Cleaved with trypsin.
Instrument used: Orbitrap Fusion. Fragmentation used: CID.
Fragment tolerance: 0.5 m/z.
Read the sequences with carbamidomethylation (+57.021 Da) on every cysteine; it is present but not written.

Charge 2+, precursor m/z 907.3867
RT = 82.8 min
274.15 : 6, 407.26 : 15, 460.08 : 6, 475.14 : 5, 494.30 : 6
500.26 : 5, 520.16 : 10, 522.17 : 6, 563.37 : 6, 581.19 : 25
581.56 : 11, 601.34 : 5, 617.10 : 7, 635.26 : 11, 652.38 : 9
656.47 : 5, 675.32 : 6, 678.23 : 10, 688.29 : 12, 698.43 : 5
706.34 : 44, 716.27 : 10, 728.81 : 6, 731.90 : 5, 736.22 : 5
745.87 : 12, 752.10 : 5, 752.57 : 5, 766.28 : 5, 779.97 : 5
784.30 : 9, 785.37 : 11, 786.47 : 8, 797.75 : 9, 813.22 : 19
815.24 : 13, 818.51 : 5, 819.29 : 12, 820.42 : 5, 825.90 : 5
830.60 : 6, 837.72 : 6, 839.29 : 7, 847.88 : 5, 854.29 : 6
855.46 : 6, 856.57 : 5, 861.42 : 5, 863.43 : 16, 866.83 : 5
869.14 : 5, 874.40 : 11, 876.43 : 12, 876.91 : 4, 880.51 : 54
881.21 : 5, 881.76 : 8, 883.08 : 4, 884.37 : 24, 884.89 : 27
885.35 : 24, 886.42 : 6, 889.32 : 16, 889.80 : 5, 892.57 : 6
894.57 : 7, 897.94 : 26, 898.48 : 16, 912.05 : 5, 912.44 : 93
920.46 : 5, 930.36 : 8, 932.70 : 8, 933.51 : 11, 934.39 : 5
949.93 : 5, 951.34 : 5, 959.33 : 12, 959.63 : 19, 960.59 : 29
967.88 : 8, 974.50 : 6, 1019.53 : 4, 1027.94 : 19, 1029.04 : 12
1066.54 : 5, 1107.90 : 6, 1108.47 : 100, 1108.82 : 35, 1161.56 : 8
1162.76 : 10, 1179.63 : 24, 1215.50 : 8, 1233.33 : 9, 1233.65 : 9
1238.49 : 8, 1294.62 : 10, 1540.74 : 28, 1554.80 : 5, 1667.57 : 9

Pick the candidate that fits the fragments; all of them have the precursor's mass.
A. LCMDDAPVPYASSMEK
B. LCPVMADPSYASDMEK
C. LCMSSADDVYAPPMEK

A = LCMDDAPVPYASSMEK. b and y ions matched: 17 for A, 9 for B and 7 for C.

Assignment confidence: very high, 99%
Fragment annotation:
* 1108.47 = y10
* 912.44 = y8
* 706.34 = b6
* 1540.74 = y14
* 581.19 = y5
* 1179.63 = y11
* 884.37 = b8-18
* 898.48 = parent-18^2
* 407.26 = y3
* 688.29 = b6-18
* 874.40 = a8
* 635.26 = b5
* 785.37 = b7-18
* 1294.62 = y12
* 678.23 = a6
* 520.16 = b4
* 1233.65 = b11
* 652.38 = y6
* 1161.56 = y11-18
* 1215.50 = b11-18
* 894.57 = y8-18
* 563.37 = y5-18
* 274.15 = b2
* 494.30 = y4